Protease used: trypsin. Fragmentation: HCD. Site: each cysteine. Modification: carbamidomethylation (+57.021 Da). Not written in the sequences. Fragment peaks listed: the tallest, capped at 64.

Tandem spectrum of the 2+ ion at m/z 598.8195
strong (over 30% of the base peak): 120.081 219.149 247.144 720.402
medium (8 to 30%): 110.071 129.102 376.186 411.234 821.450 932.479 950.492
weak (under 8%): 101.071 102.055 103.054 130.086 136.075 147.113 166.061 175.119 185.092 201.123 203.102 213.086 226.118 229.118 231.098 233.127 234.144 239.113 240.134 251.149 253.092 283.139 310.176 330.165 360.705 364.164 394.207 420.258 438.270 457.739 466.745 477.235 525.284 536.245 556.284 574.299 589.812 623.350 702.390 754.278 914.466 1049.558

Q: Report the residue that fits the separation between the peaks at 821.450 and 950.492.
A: Subtraction gives 129.042, which matches the residue mass of glutamate (E) (129.043).

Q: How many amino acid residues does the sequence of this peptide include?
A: Its length is 10 residues.

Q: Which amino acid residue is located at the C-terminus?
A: K, that is, lysine.

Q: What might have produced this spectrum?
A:
#1 FVETPGQKYK | 0.99

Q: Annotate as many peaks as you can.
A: 101.071: Imm-Q | 102.055: Imm-E | 120.081: Imm-F | 129.102: y1-H2O | 130.086: y1-NH3 | 136.075: Imm-Y | 147.113: y1 | 201.123: int. VE-CO | 203.102: int. ET-CO | 213.086: int. ET-H2O | 219.149: a2 | 229.118: int. VE | 231.098: int. ET | 247.144: b2 | 283.139: int. PGQ | 310.176: y2 | 330.165: int. VET | 360.705: y6++ | 376.186: b3 | 411.234: int. PGQK | 420.258: y3-H2O | 438.270: y3 | 466.745: y8-H2O++ | 477.235: b4 | 525.284: y9++ | 574.299: int. PGQKY | 589.812: precursor-H2O++ | 623.350: y5 | 720.402: y6 | 821.450: y7 | 932.479: y8-H2O | 950.492: y8 | 1049.558: y9

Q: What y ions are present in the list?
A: y1, y2, y3, y5, y6, y7, y8 and y9.

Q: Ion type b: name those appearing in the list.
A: b2, b3 and b4.

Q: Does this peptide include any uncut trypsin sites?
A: Total missed: 1 (after K8).